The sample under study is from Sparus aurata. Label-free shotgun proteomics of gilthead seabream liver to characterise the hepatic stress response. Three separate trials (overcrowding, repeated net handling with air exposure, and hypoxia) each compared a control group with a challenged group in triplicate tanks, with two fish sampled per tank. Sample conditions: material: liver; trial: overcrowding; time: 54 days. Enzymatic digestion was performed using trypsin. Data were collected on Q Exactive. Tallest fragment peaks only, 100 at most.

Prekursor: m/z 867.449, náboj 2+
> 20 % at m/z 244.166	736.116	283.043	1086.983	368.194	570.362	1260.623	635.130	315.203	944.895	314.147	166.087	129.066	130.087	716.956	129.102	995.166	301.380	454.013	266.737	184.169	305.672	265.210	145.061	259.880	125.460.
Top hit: AGGQVM[Oxidation]TFDQLALAAPK - strong
Mods: oxidation on M6
Chemical formula: C76H124N20O24S
Calculated mass: 1732.8818 Da
Explained intensity: 31%
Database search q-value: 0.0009
Neutral mass: 1732.883 Da
Order not shown by the fragments: A1-G2, G3-Q4, V5-L11, A12-A14, P16-K17
Annotation: y2 at 244.166; y6 at 570.362; y3 at 315.203; b4 at 314.147; b2 at 129.066; y1-NH3 at 130.087; y1-H2O at 129.102